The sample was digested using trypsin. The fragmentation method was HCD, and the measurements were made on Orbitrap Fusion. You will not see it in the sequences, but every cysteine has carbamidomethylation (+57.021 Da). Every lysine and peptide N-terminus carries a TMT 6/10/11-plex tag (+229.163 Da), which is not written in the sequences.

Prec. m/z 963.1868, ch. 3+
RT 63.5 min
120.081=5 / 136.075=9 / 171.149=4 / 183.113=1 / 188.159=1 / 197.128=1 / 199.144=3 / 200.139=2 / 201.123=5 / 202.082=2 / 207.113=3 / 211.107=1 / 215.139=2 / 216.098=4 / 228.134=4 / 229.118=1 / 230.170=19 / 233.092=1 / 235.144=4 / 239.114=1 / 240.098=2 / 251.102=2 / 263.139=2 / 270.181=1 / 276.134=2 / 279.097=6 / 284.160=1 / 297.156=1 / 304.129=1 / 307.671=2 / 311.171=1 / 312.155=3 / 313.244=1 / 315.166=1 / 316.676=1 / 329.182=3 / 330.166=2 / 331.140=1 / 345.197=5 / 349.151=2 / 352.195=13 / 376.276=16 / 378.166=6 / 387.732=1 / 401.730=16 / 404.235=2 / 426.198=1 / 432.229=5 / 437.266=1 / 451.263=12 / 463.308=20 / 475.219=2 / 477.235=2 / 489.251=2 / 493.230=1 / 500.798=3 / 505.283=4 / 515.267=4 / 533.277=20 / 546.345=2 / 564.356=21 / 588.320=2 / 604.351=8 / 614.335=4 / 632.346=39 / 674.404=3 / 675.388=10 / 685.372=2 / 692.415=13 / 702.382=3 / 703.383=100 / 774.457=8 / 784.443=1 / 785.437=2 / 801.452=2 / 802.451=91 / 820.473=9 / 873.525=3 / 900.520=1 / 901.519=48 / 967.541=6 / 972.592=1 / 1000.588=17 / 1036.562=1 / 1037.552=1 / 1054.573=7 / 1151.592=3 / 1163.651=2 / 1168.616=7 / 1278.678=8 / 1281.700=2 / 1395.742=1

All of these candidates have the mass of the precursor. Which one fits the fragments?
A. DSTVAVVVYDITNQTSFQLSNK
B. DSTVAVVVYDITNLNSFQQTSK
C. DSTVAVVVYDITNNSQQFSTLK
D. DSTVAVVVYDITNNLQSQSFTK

B, i.e. DSTVAVVVYDITNLNSFQQTSK.

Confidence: 99%
Peak labels: b5 703.383 | b6 802.451 | b7 901.519 | b4 632.346 | y3 564.356 | y2 463.308 | b3 533.277 | cleaved tag 230.170 | b8 1000.588 | y1 376.276 | y4 692.415 | y4-17 675.388 | immonium Y 136.075 | y5 820.473 | b10 1278.678 | a4 604.351 | a6 774.457 | y8 1168.616 | y7 1054.573 | internal VYD 378.166 | y6 967.541 | internal YD 279.097 | b1 345.197 | b2 432.229 | internal TV 201.123 | immonium F 120.081 | internal VV-28 171.149 | internal TN 216.098 | b3-18 515.267 | b4-18 614.335 | internal NL 228.134 | a3 505.283 | internal VY-28 235.144 | internal DIT-18 312.155 | a7 873.525 | y4-18 674.404 | internal VV 199.144 | y8-17 1151.592 | internal ITN 329.182 | internal DIT 330.166 | internal NL-28 200.139 | internal FQ 276.134 | internal YD-28 251.102 | internal NS 202.082 | y3-18 546.345 | internal VVYD 477.235 | b5-18 685.372 | internal IT 215.139 | b9 1163.651 | y9 1281.700 | a2 404.235 | internal VY 263.139 | internal NSF 349.151 | internal ITN-18 311.171 | internal NSF-18 331.140 | internal LNS-18 297.156 | internal VAV 270.181 | internal TV-18 183.113 | internal YDIT 493.230 | y10 1395.742 | y7-17 1037.552 | b6-18 784.443 | a8 972.592 | internal LNS 315.166 | internal DI 229.118 | internal IT-18 197.128 | y7-18 1036.562